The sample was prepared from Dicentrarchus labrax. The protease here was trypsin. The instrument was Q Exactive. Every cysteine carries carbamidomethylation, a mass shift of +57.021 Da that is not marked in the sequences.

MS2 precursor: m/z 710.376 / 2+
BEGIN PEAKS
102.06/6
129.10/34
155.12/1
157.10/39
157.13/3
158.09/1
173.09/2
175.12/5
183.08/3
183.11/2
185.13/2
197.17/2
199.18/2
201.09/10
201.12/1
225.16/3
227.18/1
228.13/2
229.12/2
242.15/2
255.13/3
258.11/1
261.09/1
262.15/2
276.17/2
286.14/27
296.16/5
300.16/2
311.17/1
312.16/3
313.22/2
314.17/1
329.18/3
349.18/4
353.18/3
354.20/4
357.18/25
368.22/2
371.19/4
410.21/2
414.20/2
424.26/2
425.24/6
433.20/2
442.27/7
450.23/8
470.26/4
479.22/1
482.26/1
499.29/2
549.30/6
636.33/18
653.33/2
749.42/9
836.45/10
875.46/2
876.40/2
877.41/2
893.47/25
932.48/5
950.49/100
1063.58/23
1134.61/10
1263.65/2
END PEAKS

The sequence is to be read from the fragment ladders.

The precursor at m/z 710.376, charge 2+, has a neutral mass of 1418.737 Da.

We read the y series from the C-terminus, starting from water plus a proton (19.018):
y1 175.12: +156.10 = R
y2 262.15: +87.03 = S
y3 349.18: +87.03 = S
y4 450.23: +101.05 = T
y5 549.30: +99.07 = V
y6 636.33: +87.03 = S
y7 749.42: +113.09 = L/I
y8 836.45: +87.03 = S
y9 893.47: +57.02 = G
y10 950.49: +57.02 = G
y11 1063.58: +113.09 = L/I
y12 1134.61: +71.03 = A
y13 1263.65: +129.04 = E
Between the last y ion and the whole peptide (MH+): 156.09 = tentatively R, or G + V, order unknown

b-ion ladder, read starting at the N-terminus, from a single proton (1.007):
b? 157.10: +156.09 = tentatively R, or G + V, order unknown
b? 286.14: +129.04 = E
b? 357.18: +71.04 = A
b? 470.26: +113.08 = L/I

Result: <gap 156.09>EALGGSLSVTSSR, incomplete where a mass is shown. L = Leu or Ile.

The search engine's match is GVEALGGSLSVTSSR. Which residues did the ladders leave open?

- GV: calculated 156.090, observed 156.09
Calculated mass 1418.737 Da; observed 1418.737 Da.

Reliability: 99%
Interpreted peaks: 175.12 y(1) | 262.15 y(2) | 349.18 y(3) | 450.23 y(4) | 549.30 y(5) | 636.33 y(6) | 749.42 y(7) | 836.45 y(8) | 893.47 y(9) | 950.49 y(10) | 1063.58 y(11) | 1134.61 y(12) | 1263.65 y(13) | 157.10 b(2) | 286.14 b(3) | 357.18 b(4) | 470.26 b(5) | 158.09 y(1)-NH3 | 433.20 y(4)-NH3 | 875.46 y(9)-H2O | 932.48 y(10)-H2O | 653.33 b(8)-H2O | 129.10 a(2) | 329.18 a(4) | 442.27 a(5) | 157.13 internal AL-CO | 173.09 internal EA-CO | 183.08 internal EA-H2O | 183.11 internal SL-H2O | 185.13 internal AL | 201.09 internal EA | 201.12 internal SL | 228.13 internal LGG | 229.12 internal VE | 242.15 internal ALG | 296.16 internal EAL-H2O | 300.16 internal VEA | 314.17 internal EAL | 371.19 internal EALG | 102.06 E immonium